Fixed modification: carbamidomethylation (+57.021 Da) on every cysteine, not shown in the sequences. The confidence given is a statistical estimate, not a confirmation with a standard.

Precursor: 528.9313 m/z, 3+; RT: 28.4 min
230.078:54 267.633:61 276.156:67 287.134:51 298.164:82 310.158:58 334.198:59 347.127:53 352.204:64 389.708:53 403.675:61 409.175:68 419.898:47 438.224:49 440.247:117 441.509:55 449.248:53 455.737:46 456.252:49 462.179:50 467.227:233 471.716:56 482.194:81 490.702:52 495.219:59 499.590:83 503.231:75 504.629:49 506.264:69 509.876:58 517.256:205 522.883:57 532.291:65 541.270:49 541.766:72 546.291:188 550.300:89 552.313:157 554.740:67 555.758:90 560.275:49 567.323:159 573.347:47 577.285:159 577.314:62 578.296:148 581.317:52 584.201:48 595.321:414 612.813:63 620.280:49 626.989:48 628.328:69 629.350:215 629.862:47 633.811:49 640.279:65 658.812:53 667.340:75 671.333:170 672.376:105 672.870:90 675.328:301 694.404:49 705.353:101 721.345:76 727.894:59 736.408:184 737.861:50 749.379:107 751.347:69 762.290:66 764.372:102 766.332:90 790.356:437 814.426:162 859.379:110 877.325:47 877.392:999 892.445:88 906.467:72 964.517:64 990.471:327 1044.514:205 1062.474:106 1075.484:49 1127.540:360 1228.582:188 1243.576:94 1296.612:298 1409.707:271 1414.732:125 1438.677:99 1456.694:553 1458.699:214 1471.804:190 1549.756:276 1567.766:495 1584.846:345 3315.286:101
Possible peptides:
1. KDLTHLSDEEIER (99%)
Modifications: none
Chemical formula: C66H109N19O26
Bonds covered: 9 of 12
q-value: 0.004
Neutral mass: 1583.772 Da
Peak identities: 546.291 -> y4; 675.328 -> y5 +E; 790.356 -> y6 +D; 877.392 -> y7 +S; 990.471 -> y8 +L; 1127.540 -> y9 +H; 1228.582 -> y10 +T; 671.333 -> y11++ +L; 1456.694 -> y12 +D; 595.321 -> b5; 298.164 -> b5++; 455.737 -> b8++ +LSD; 287.134 -> y2-NH3; 859.379 -> y7-H2O; 555.758 -> y9-NH3++; 1438.677 -> y12-H2O; 440.247 -> b4-H2O; 577.314 -> b5-H2O; 578.296 -> b5-NH3; 389.708 -> b7-NH3++; 892.445 -> b8-H2O; 567.323 -> a5; 467.227 -> internal DLTH

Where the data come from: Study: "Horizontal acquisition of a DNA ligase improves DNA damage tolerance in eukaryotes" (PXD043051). Sampled organism(s): Adineta vaga. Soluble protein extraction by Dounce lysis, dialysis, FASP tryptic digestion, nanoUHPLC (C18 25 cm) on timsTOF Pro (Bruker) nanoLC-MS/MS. Sample details: material: whole animal soluble protein extract. Protease for the digest: trypsin. Acquisition instrument: timsTOF Pro.